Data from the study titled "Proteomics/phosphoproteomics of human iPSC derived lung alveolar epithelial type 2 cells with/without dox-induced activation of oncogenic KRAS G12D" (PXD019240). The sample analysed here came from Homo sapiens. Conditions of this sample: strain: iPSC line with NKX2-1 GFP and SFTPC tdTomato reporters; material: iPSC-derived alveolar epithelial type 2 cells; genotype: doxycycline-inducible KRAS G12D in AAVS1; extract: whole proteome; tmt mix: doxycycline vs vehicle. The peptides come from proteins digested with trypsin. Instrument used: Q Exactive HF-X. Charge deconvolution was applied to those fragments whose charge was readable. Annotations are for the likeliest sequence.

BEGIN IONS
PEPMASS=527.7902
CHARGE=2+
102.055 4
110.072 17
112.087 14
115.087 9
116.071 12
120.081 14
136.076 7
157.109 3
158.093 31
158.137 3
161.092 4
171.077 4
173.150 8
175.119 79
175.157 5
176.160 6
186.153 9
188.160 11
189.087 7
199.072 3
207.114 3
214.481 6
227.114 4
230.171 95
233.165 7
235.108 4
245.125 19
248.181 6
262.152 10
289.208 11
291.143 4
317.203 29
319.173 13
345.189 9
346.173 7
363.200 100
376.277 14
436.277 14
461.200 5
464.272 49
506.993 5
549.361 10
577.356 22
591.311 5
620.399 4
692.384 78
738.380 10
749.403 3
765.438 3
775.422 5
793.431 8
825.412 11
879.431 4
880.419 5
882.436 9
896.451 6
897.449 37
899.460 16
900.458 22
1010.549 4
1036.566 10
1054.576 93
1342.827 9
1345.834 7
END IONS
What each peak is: 175.119 (y1 +R), 262.152 (y2 +S), 363.200 (y3 +T), 591.311 (y5 +ID), 738.380 (y6 +F), 317.203 (b1 +(tmt)-S), 464.272 (b2 +F), 577.356 (b3 +I), 692.384 (b4 +D), 793.431 (b5 +T), 157.109 (y1-H2O), 158.093 (y1-NH3), 245.125 (y2-NH3), 345.189 (y3-H2O), 346.173 (y3-NH3), 461.200 (y4-NH3), 775.422 (b5-H2O), 289.208 (a1), 436.277 (a2), 549.361 (a3), 765.438 (a5), 1054.576 (prec), 161.092 (int(TS-CO)), 171.077 (int(TS-H2O)), 189.087 (int(TS)), 112.087 (immonium R-NH3), 120.081 (immonium F), 230.171 (cleaved tag)
Sequence: (tmt)-SFIDTSR (0.99)
PTMs: a TMT 6/10/11-plex tag on the N-terminus; Calculated mass: 1053.5658 Da; Precursor error: +0.1 ppm; Share of listed intensity explained: 71%; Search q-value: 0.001; Taxon: Homo sapiens; Precursor neutral mass: 1053.566 Da